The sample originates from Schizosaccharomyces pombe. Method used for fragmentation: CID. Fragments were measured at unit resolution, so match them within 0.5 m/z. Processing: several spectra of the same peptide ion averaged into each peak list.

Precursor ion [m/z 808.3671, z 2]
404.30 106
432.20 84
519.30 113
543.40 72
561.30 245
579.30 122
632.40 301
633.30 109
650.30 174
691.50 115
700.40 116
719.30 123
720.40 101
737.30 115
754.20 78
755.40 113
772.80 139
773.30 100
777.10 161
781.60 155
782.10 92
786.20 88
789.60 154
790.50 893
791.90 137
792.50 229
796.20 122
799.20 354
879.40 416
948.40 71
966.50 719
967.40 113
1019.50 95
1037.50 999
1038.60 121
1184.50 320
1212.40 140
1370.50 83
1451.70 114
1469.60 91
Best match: DTNTFASSC[Carbamidomethyl]LDGTVK
How sure: very strong, 99%
Formula: C66H106N18O27S
Matched intensity: 67%
Protein match: Probable coatomer subunit beta' (sec27, O42937)
Residues: 153-167
Protein's organism: Schizosaccharomyces pombe
Order not shown by the fragments: D1-T2, N3-T4, G12-T13
Assignments: 404.30 y4, 432.20 b4, 519.30 y5, 561.30 b5-H2O, 579.30 b5, 632.40 y6, 650.30 b6, 691.50 y13-H2O^2+, 700.40 y13^2+, 719.30 b7-H2O, 737.30 b7, 792.50 y7, 799.20 p-H2O^2+, 879.40 y8, 948.40 y9-H2O, 966.50 y9, 1019.50 y10-H2O, 1037.50 y10, 1038.60 y10 iso1, 1184.50 y11, 1212.40 b11, 1370.50 b13, 1451.70 b14-H2O, 1469.60 b14